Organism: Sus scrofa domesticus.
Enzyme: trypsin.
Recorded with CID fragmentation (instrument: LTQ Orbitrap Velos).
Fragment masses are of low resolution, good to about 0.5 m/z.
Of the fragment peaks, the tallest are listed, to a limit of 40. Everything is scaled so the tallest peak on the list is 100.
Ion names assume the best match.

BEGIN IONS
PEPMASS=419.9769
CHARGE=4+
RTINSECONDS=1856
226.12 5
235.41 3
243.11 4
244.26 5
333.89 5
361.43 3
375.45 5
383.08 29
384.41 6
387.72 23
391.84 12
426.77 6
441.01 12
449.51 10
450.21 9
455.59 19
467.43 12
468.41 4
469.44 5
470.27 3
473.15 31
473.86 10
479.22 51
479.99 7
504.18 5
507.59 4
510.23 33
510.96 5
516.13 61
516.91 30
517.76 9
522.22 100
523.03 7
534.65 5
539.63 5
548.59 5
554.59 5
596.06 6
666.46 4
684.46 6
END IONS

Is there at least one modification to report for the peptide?
Affirmative: acetylation on the N-terminus.

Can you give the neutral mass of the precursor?
Neutral mass: 1675.878 Da; formula: (m/z − 1.00728) × 4.

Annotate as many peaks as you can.
243.11 b(2)+, 244.26 y(2)+, 383.08 b(4)-H2O+, 441.01 b(7)++, 455.59 y(12)+++, 469.44 y(4)+, 479.22 y(13)+++, 522.22 y(14)+++, 684.46 y(7)+

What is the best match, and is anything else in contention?
  (ac)-AEASRWHLGGTPKPK | near certain

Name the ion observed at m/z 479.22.
The ion y(13)+++ gives the peak at m/z 479.22; it corresponds to the last 13 residues (ASRWHLGGTPKPK), charge 3+.

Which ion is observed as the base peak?
For m/z 522.22, the assignment is y(14)+++: the last 14 residues (EASRWHLGGTPKPK), charge 3+.

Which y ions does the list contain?
y2, y4, y7, y12, y13 and y14.

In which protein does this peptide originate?
Polycystin-2-like protein 2 (PKD2L2, I3LK18), residues 2 to 16 (other genes whose proteins hold it: 4).